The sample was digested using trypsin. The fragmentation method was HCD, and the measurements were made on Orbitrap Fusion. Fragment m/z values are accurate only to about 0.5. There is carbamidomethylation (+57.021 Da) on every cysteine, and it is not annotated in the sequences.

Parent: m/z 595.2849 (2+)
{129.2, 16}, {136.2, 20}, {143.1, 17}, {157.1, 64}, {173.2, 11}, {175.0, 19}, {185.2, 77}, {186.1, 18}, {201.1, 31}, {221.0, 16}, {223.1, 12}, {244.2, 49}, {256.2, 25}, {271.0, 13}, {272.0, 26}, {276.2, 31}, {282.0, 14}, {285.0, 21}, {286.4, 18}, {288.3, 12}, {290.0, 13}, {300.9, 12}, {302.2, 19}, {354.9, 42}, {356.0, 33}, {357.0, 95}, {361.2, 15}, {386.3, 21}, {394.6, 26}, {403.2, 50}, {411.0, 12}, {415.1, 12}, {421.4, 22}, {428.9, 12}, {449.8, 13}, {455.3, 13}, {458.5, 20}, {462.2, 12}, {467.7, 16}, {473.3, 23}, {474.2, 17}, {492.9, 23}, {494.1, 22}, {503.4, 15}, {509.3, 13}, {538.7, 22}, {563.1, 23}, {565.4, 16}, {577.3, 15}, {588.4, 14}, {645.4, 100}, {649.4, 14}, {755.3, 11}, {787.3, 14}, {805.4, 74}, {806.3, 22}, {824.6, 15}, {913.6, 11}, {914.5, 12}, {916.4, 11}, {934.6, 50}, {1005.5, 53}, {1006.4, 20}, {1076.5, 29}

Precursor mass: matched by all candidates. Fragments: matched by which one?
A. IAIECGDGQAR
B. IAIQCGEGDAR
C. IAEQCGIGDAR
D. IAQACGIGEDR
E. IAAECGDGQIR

Pick E, IAAECGDGQIR.

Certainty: confident, 99%
Ions assigned: y1 at 175.0, y2 at 288.3, y4 at 473.3, y5 at 588.4, y6 at 645.4, y7 at 805.4, y7²⁺ at 403.2, y8 at 934.6, y9 at 1005.5, y9²⁺ at 503.4, y10 at 1076.5, b2 at 185.2, b3 at 256.2, y4-H2O at 455.3, y8-H2O at 916.4, a2 at 157.1, y7 13C at 806.3, y9 13C at 1006.4